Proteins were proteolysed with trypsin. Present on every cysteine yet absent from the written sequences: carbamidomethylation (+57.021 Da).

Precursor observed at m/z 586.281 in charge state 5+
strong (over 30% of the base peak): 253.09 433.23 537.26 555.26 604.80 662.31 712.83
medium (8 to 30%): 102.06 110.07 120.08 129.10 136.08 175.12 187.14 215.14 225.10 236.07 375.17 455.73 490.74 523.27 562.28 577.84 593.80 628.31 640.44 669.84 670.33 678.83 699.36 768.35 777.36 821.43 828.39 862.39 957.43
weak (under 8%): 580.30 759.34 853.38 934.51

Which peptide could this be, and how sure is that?
DHPVIHPNYLSTETDVEDFRQCVR - high

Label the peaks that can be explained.
102.06 = imm. E; 110.07 = imm. H; 120.08 = imm. F; 136.08 = imm. Y; 175.12 = y1; 225.10 = a2; 253.09 = b2; 375.17 = int. PNY; 433.23 = y6^2; 455.73 = b8^2; 490.74 = y7^2; 537.26 = b9^2; 555.26 = y8^2; 562.28 = y4; 593.80 = b10^2; 604.80 = y9^2; 628.31 = b11-H2O^2; 662.31 = y10^2; 678.83 = b12-H2O^2; 699.36 = b6; 712.83 = y11^2; 768.35 = y12-H2O^2; 777.36 = y12^2; 862.39 = y14-H2O^2

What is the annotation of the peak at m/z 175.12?
m/z 175.12 is due to y1, that is, the last residue (R), charge 1+.

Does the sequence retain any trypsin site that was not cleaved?
Missed cleavage count: 1; located after R20.

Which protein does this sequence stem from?
Choline dehydrogenase, mitochondrial (Chdh, Q8BJ64), residues 446 to 469.